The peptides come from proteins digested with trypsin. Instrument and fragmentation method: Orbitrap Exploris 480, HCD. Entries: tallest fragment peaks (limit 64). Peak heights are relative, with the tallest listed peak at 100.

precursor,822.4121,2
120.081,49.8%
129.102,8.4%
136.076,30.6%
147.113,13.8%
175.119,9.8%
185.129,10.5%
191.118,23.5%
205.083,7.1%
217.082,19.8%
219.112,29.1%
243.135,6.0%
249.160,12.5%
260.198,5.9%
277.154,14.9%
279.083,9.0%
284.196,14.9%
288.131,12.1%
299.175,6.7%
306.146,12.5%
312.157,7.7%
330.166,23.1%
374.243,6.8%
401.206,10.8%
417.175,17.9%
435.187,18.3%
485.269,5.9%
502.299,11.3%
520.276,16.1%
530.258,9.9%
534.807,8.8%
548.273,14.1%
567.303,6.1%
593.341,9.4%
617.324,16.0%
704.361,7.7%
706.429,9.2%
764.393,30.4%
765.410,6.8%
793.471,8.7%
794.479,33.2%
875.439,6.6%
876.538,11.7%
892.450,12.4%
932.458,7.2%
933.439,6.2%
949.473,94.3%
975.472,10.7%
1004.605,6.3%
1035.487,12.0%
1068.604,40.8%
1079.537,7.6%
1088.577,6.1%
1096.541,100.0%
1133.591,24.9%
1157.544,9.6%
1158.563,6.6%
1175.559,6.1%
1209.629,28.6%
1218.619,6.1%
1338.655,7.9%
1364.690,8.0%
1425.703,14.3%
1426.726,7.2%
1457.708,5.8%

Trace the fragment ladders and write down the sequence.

Given a precursor m/z of 822.4121 and a charge of 2+, the neutral mass equals 1642.810 Da.

y ions read from the C-terminal end; the starting point is water plus a proton (19.018):
y1 147.113: +128.095 = K
y2 260.198: +113.085 = L/I
y3 374.243: +114.045 = N
y4 502.299: +128.056 = Q
y5 617.324: +115.025 = D
y6 764.393: +147.069 = F
y7 892.450: +128.057 = Q
y8 949.473: +57.023 = G
y9 1096.541: +147.068 = F
y10 1209.629: +113.088 = L/I
y11 1338.655: +129.026 = E
y12 1425.703: +87.048 = S
Remainder from the last y ion to MH+: 218.11 = tentatively A + F, order unknown

b series (read from the N-terminus; start 1.007, a proton):
b2 219.112: +218.105 = tentatively A + F, order unknown
b3 306.146: +87.034 = S
b4 435.187: +129.041 = E
b5 548.273: +113.086 = L/I

From these steps alone: [gap 218.105]SELFGQFDQNLK. Leu and Ile weigh the same, so both are written L.

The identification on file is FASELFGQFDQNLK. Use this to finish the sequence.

218.105 = FA (calculated 218.106)
The whole peptide comes to 1642.799 Da, against 1642.810 measured.

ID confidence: 0.90
Fragment annotation: 120.081 immonium F, 129.102 y1-H2O, 147.113 y1, 191.118 a2, 217.082 internal SE, 219.112 b2, 243.135 internal EL, 260.198 y2, 288.131 b3-H2O, 306.146 b3, 312.157 internal SEL-H2O, 330.166 internal SEL, 374.243 y3, 401.206 internal ASEL, 417.175 b4-H2O, 435.187 b4, 485.269 y4-NH3, 502.299 y4, 520.276 a5, 530.258 b5-H2O, 548.273 b5, 617.324 y5, 764.393 y6, 892.450 y7, 932.458 y8-NH3, 949.473 y8, 1096.541 y9, 1209.629 y10, 1338.655 y11, 1425.703 y12